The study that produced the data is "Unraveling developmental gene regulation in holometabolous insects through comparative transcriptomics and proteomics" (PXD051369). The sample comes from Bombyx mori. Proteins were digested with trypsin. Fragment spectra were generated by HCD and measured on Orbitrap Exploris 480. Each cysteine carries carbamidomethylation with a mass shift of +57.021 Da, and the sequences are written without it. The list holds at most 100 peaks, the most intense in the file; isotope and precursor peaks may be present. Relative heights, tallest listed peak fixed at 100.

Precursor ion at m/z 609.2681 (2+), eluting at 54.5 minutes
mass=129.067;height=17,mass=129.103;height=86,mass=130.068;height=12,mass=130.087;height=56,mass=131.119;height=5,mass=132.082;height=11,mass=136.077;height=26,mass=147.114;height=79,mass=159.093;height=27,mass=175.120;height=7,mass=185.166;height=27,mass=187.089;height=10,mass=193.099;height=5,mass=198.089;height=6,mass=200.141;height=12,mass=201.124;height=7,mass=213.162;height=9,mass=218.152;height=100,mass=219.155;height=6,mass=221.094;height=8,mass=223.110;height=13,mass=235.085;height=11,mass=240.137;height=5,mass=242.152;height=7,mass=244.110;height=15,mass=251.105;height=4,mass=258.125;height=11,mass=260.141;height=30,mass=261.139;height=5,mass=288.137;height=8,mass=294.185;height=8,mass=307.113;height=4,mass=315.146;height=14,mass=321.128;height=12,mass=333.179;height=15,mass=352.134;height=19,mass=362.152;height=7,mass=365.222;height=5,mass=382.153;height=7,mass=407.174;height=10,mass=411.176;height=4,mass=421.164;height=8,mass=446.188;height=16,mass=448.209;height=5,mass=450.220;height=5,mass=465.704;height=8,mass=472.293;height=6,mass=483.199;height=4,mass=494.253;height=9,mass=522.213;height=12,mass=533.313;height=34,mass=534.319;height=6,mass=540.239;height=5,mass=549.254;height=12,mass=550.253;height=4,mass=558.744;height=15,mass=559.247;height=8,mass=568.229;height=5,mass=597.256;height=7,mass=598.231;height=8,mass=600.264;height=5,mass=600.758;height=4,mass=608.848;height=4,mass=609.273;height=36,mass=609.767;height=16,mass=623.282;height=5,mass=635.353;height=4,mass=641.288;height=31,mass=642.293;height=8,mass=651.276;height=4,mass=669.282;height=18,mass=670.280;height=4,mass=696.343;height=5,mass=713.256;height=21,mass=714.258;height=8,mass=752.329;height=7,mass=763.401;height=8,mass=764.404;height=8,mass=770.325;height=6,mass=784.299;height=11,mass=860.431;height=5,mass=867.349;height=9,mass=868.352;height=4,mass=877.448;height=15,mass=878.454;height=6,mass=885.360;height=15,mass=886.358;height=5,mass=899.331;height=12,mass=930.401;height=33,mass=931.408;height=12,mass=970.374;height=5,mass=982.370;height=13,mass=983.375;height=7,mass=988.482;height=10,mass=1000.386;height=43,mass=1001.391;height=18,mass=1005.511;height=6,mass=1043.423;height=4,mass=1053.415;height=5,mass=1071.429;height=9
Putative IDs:
#1 TWD(-h2o)HFTDDAK, probability 0.90
Mods: dehydration on D3; Molecular formula: C55H72N14O18; Calculated monoisotopic mass: 1216.5149 Da; Error: +5.5 ppm; Matched intensity: 60%; Protein: Egg-specific protein (693022, Q17219); Protein positions: 160-169; Neutral mass: 1216.522 Da; Stretches of unproven order: D3-H4
Fragment annotation: 129.103: y1-H2O, 130.087: y1-NH3, 147.114: y1, 159.093: immonium W, 200.141: y2-H2O, 201.124: y2-NH3, 218.152: y2, 219.155: y2 isotope, 235.085: internal D(-h2o)H, 260.141: a2, 288.137: b2, 333.179: y3, 382.153: internal D(-h2o)HF, 421.164: internal WD(-h2o)H, 448.209: y4, 465.704: y8 2+, 483.199: internal D(-h2o)HFT, 522.213: b4, 549.254: y5, 550.253: y5 isotope, 558.744: y9 2+, 559.247: y9 2+ isotope, 600.264: prec-H2O 2+, 600.758: prec-NH3 2+, 609.273: prec 2+, 641.288: a5, 642.293: a5 isotope, 651.276: b5-H2O, 669.282: b5, 670.280: b5 isotope, 770.325: b6, 867.349: b7-H2O, 868.352: b7-H2O isotope, 885.360: b7, 886.358: b7 isotope, 930.401: y8, 931.408: y8 isotope, 982.370: b8-H2O, 983.375: b8-H2O isotope, 1000.386: b8, 1001.391: b8 isotope, 1043.423: a9, 1053.415: b9-H2O, 1071.429: b9